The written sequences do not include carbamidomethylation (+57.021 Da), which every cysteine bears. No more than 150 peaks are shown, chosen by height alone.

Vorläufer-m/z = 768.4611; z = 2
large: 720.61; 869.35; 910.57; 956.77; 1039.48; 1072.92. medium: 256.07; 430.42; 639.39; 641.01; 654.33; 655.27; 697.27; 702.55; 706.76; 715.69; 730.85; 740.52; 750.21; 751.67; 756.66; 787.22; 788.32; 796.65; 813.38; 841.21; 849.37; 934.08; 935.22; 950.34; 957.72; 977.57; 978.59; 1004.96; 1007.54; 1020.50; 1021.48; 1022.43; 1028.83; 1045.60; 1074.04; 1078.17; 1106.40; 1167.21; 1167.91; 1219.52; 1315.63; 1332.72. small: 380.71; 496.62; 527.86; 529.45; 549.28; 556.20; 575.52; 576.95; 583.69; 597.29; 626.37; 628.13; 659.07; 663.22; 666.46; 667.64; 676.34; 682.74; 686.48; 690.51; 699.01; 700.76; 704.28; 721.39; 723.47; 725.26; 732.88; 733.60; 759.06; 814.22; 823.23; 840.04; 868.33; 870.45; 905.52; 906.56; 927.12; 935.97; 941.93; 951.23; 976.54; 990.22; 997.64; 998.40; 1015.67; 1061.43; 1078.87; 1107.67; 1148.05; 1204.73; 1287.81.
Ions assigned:
430.42: y4+
529.45: y5+
796.65: y8+
910.57: y9+
1039.48: y10+
1167.91: y11+
641.01: y12++
256.07: b3+
626.37: b6+
740.52: b7+
1007.54: b10+
1219.52: b12+
1332.72: b13+
Hits:
#1 ALALQENPGLVILGK	high
Mods: none | Precursor mass error: -0.4 ppm | Explained intensity: 23% | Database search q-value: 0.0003 | Taxon: Oryza sativa | Stretches of unproven order: A1-A3, P8-L10, G14-K15

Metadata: Sampled organism(s): Oryza sativa. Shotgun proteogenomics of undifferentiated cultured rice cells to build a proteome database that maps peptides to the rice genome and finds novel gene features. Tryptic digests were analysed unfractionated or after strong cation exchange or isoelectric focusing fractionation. Recorded for this sample: material: undifferentiated cultured cells; extract: tryptic digest. The digesting enzyme was trypsin. Run on LTQ Orbitrap. Low-resolution MS/MS; allow 0.5 m/z on fragment masses.